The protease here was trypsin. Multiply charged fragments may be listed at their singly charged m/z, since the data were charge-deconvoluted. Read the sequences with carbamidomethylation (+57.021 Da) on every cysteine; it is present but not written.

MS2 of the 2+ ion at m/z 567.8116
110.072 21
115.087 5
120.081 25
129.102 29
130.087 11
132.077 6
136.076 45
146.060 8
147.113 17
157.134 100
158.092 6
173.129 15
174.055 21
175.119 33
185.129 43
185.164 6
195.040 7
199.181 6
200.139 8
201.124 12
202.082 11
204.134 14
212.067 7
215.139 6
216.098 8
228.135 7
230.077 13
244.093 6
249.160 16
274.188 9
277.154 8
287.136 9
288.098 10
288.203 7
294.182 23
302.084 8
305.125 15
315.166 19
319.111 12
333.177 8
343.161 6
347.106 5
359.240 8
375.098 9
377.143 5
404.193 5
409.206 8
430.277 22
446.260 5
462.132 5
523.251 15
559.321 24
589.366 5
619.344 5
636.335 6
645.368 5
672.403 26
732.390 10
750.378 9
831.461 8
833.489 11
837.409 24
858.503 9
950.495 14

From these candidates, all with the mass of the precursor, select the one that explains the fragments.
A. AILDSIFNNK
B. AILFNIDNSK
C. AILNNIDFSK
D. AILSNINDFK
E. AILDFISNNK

Option D: AILSNINDFK. b and y ion matches: 4 for A, 6 for B, 4 for C, 9 for D and 4 for E.

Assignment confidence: firm, 99%
What each peak is:
mz,ion
147.113,y1 +K
294.182,y2 +F
409.206,y3 +D
523.251,y4 +N
636.335,y5 +I
750.378,y6 +N
837.409,y7 +S
950.495,y8 +L
185.129,b2 +AI
129.102,y1-H2O
130.087,y1-NH3
277.154,y2-NH3
157.134,a2
315.166,internal LSN
343.161,internal IND
377.143,internal NDF
120.081,immonium F